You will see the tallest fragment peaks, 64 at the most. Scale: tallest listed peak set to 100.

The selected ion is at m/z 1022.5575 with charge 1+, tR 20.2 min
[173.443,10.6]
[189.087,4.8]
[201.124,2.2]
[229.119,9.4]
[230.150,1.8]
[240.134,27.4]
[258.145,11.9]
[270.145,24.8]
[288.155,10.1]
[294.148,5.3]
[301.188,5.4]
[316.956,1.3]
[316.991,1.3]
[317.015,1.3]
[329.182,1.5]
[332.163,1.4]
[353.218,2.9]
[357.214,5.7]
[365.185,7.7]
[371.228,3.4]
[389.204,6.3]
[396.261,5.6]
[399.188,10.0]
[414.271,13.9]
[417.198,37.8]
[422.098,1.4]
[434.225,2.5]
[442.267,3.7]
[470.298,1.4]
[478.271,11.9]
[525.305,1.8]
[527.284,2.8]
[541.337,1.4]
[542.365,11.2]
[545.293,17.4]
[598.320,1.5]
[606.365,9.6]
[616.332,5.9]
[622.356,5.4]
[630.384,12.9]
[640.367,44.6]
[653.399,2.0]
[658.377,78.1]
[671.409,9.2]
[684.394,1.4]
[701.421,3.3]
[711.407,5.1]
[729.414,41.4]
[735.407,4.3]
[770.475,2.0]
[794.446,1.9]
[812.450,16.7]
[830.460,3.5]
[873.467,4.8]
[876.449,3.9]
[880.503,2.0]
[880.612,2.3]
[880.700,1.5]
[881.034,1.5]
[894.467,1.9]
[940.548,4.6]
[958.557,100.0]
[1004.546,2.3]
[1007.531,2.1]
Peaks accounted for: y2 +M[Oxidation]K = 294.148 | y3 +A = 365.185 | y4 +I = 478.271 | y5 +K = 606.365 | y6 +E = 735.407 | b2 +ST = 189.087 | b3 +V = 288.155 | b4 +E = 417.198 | b5 +K = 545.293 | b6 +I = 658.377 | b7 +A = 729.414 | b8 +M[Oxidation] = 876.449 | y2-CH4SO = 230.150 | y3-CH4SO = 301.188 | y4-CH4SO = 414.271 | y5-CH4SO = 542.365 | y6-CH4SO = 671.409 | y7-CH4SO = 770.475 | b4-H2O = 399.188 | b5-H2O = 527.284 | b6-H2O = 640.367 | b7-H2O = 711.407 | b8-CH4SO = 812.450 | a4 = 389.204 | a6 = 630.384 | a7 = 701.421 | parent-CH4SO = 958.557 | parent-H2O = 1004.546 | internal TV = 201.124 | internal VE = 229.119 | internal EK-H2O = 240.134 | internal EK = 258.145 | internal IAM[Oxidation] = 332.163 | internal EKI-H2O = 353.218 | internal VEK = 357.214 | internal EKI = 371.228 | internal EKIA = 442.267 | internal VEKI = 470.298
Shortlist: {"STVEKIAM[Oxidation]K": "confident"}
PTMs: oxidation on M8
Chemical formula: C43H79N11O15S
Precursor error: +2.4 ppm
Explained intensity: 85%
Bond coverage: 7 of 8
Protein match: SEC14-like protein 1 (SEC14L1, Q92503)
Residues: 142-150
Organism: Homo sapiens
Order taken from the database: S1-T2

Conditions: Sample species: Homo sapiens. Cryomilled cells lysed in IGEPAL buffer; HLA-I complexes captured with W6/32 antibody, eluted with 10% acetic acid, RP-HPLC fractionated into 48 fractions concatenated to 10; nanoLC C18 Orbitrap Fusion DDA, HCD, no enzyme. The analysis was done without digesting the sample with a protease. Instrument used: Orbitrap Fusion.